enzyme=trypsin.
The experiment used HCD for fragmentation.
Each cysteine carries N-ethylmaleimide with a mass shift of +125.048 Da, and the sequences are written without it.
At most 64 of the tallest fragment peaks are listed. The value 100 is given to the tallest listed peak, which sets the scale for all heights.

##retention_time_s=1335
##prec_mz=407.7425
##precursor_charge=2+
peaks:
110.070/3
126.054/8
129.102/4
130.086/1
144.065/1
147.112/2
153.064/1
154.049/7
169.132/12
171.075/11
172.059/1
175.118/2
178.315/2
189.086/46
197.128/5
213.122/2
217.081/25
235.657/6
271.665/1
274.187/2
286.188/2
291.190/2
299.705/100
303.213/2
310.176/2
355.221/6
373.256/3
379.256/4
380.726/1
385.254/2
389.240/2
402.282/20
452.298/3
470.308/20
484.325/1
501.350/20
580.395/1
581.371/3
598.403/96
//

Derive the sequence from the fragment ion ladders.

The neutral mass of the precursor (m/z 407.7425, 2+) is 813.470 Da.

y ions: C-terminus first, starting mass water plus a proton (19.018):
y1 147.112: +128.094 = K
y2 303.213: +156.101 = R
y3 402.282: +99.069 = V
y4 501.350: +99.068 = V
y5 598.403: +97.053 = P
Between the last y ion and the whole peptide (MH+): 216.07 = possibly D + T, or E + S

Together the steps give [gap 216.07]PVVRK, with each open stretch written as its mass.

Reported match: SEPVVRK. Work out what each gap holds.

Gap 216.07 -> SE (216.075)
Whole peptide: calculated 813.471 Da, measured 813.470.

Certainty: 0.99
Assignments: 147.112 y1, 303.213 y2, 402.282 y3, 501.350 y4, 598.403 y5, 299.705 y5²⁺, 217.081 b2, 129.102 y1-H2O, 130.086 y1-NH3, 286.188 y2-NH3, 385.254 y3-NH3, 484.325 y4-NH3, 581.371 y5-NH3, 291.190 y5-NH3²⁺, 355.221 y6-H2O²⁺, 189.086 a2, 169.132 int(PV-CO), 197.128 int(PV), 452.298 int(PVVR)